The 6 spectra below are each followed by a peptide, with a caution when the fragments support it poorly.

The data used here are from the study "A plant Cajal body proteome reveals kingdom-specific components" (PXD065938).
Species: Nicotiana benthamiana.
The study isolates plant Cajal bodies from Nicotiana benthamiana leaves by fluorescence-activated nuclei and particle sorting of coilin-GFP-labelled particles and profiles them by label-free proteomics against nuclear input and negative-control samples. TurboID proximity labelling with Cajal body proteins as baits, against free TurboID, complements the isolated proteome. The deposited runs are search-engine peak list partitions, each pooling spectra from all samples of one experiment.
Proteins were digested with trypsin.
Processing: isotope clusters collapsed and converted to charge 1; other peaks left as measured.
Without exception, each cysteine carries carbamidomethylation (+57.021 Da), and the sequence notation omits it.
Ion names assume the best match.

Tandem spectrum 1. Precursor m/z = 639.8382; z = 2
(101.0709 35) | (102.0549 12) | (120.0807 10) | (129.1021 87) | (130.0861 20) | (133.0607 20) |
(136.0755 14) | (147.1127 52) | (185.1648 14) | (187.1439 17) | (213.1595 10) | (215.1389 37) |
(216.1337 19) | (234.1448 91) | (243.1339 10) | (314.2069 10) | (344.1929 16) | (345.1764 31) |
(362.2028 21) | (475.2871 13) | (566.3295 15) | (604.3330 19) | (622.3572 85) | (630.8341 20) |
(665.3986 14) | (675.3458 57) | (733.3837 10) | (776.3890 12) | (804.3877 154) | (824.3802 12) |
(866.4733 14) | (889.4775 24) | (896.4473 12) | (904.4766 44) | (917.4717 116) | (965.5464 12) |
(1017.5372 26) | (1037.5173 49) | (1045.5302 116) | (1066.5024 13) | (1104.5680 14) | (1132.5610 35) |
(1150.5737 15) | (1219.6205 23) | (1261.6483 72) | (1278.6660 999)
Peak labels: none made
Possible peptides: no confident match

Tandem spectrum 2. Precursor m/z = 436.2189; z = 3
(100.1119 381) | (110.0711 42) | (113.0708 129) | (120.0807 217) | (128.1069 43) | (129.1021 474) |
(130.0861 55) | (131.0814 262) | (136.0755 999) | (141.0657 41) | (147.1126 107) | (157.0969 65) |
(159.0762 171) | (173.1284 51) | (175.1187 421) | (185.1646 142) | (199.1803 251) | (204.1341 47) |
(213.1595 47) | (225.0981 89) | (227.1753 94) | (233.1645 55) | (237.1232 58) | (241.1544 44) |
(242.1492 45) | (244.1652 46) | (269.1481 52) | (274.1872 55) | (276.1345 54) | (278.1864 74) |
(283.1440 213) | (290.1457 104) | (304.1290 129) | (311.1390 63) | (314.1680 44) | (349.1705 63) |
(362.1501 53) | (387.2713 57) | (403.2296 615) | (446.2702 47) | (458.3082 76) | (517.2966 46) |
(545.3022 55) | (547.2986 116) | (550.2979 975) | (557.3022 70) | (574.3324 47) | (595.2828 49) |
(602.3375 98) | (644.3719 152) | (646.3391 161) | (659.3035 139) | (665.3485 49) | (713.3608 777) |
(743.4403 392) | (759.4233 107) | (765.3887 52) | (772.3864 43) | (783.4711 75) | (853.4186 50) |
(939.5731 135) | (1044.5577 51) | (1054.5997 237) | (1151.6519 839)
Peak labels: none made
Possible peptides: unassigned

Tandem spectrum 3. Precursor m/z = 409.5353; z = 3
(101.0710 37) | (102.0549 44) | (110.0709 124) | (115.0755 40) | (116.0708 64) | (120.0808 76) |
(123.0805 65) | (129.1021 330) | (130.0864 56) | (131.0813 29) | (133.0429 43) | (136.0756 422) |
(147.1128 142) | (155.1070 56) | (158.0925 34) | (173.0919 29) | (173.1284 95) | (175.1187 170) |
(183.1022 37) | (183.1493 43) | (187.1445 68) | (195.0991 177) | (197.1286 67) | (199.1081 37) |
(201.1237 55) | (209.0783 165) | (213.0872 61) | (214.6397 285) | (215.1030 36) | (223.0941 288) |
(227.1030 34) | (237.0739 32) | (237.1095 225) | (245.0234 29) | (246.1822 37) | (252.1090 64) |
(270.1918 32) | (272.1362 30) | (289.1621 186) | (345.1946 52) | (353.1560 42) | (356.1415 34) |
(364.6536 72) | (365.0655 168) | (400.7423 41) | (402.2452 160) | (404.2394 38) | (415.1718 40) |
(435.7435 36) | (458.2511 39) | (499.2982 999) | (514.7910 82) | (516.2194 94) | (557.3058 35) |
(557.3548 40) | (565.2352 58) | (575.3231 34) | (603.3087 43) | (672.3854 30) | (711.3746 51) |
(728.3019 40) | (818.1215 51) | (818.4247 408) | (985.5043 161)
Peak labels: y(1) +R at 175.1187 | y(2) +N at 289.1621 | y(3) +I at 402.2452 | y(4) +P at 499.2982 | y(6) +PD at 711.3746 | b(3) +YNH at 415.1718 | b(4) +T at 516.2194 | b(6) +PD at 728.3019 | b(6)++ at 364.6536 | y(1)-NH3 at 158.0925 | y(2)-NH3 at 272.1362 | b(6)-NH3++ at 356.1415 | internal NHT at 353.1560 | immonium H at 110.0709 | immonium Y at 136.0756
Possible peptides:
1) YNHTPDPINR	95%
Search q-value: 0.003

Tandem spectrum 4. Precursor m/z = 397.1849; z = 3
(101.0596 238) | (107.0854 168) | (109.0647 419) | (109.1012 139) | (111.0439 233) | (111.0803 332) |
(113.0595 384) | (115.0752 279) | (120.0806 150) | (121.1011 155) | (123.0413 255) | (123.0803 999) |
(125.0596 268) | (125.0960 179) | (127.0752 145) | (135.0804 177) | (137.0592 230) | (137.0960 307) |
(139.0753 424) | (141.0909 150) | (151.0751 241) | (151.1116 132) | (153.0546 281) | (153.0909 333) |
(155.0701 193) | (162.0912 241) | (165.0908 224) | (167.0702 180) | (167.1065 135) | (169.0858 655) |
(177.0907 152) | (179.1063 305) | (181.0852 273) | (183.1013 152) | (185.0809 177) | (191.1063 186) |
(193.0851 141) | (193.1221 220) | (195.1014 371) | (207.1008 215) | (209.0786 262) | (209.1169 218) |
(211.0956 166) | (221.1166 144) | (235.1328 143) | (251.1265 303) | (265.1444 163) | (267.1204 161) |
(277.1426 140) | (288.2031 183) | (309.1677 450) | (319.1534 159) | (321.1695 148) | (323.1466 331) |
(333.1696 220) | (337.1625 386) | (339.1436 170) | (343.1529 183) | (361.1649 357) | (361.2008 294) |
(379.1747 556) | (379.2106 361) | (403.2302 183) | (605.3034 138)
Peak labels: none made
Possible peptides: unknown

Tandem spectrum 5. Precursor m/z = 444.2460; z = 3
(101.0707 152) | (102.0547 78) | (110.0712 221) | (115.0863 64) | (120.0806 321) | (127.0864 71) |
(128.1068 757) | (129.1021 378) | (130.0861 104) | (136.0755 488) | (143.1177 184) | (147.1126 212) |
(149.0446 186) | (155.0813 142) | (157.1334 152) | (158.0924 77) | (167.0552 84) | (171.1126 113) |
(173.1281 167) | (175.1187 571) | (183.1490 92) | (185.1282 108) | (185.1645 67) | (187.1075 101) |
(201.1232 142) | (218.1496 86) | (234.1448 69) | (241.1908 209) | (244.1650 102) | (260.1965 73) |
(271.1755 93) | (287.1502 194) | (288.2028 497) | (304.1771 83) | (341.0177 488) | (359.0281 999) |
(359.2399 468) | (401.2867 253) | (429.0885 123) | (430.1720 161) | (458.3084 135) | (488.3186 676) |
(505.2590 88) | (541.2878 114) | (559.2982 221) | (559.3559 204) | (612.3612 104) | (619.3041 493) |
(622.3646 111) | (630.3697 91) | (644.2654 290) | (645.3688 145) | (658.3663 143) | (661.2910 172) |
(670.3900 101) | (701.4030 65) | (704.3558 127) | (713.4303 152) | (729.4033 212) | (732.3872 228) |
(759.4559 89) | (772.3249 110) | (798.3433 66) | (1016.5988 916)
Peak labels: none made
Possible peptides: no reliable match

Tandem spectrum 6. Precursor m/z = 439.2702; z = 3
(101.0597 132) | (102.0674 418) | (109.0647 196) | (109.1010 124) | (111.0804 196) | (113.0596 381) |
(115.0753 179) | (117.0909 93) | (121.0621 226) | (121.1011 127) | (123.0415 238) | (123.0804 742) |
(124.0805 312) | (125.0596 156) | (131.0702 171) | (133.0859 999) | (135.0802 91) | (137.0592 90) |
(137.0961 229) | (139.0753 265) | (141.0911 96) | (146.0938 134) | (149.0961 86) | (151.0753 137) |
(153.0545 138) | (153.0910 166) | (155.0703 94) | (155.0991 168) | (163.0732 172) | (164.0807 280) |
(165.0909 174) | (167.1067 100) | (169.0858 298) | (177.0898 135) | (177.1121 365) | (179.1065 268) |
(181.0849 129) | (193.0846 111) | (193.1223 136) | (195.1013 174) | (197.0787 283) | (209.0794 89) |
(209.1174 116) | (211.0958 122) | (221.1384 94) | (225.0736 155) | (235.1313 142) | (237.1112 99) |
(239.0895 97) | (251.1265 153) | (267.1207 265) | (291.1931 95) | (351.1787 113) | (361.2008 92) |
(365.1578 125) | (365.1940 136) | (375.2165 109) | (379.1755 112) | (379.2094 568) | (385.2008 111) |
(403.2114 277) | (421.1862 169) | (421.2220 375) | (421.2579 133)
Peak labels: none made
Possible peptides: none found